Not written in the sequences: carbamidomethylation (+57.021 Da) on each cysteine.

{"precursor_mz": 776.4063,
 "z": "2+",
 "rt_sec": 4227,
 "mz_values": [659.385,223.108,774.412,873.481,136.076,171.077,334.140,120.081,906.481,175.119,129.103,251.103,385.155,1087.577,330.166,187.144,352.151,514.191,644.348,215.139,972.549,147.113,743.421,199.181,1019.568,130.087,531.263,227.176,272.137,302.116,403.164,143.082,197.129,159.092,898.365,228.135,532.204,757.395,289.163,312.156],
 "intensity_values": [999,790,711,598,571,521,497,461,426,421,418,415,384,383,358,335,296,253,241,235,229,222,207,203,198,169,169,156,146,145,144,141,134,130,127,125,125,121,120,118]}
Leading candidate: SYTIDVVDGVTLNR
Confidence in the match: very strong
Modifications: none
Elemental formula: C67H110N18O24
Error: +2.6 ppm
Explained intensity: 60%
Backbone bonds with an ion: 9 of 13
Neutral mass: 1550.798 Da
Fragment ions: 175.119 [y(1)]; 289.163 [y(2)]; 659.385 [y(6)]; 774.412 [y(7)]; 873.481 [y(8)]; 972.549 [y(9)]; 1087.577 [y(10)]; 251.103 [b(2)]; 352.151 [b(3)]; 272.137 [y(2)-17]; 334.140 [b(3)-18]; 223.108 [a(2)]; 187.144 [TI-28 internal]; 197.129 [TI-18 internal]; 215.139 [TI internal]; 228.135 [LN internal]; 312.156 [TID-18 internal]; 330.166 [TID internal]; 136.076 [immonium Y]

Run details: The analysed material came from Treponema denticola ATCC 35405. Recorded for this sample: strain: ATCC 35405. For digestion, trypsin was used. Instrument and fragmentation method: Q Exactive, HCD.